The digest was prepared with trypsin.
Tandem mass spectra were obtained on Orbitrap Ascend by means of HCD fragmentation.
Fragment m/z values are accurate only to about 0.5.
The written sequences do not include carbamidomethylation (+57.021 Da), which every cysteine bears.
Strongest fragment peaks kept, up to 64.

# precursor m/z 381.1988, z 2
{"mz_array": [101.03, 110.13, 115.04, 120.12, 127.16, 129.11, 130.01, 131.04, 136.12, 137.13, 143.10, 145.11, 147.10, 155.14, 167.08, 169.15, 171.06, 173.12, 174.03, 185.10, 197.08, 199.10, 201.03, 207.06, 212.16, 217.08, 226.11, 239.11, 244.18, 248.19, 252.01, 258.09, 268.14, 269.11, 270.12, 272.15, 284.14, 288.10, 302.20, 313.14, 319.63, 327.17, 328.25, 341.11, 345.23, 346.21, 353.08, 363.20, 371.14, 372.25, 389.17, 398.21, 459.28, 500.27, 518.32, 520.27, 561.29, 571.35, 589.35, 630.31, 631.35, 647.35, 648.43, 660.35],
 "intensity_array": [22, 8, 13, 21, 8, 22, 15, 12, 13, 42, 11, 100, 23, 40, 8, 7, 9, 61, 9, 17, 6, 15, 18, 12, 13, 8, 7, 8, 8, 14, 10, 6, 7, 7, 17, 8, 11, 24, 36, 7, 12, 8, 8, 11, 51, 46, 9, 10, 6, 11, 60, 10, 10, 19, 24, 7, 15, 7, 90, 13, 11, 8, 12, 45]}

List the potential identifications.
TAAESFK[+8.0142]
Match confidence: 99%
Alternatives: none close

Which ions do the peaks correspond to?
* 120.12 = immonium F
* 137.13 = y_1-H2O
* 145.11 = a_2
* 155.14 = y_1
* 173.12 = b_2
* 226.11 = b_3-H2O
* 244.18 = b_3
* 302.20 = y_2
* 371.14 = y_3-H2O
* 389.17 = y_3
* 500.27 = y_4-H2O
* 518.32 = y_4
* 571.35 = y_5-H2O
* 589.35 = y_5
* 660.35 = y_6

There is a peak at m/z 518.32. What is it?
The identity of the m/z 518.32 peak is y_4: the last 4 residues (ESFK), charge 1+.

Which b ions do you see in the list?
b2 and b3.

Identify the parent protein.
Protein disulfide-isomerase (P4HB, P07237), residues 277 to 283.

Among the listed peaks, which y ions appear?
y1, y2, y3, y4, y5 and y6.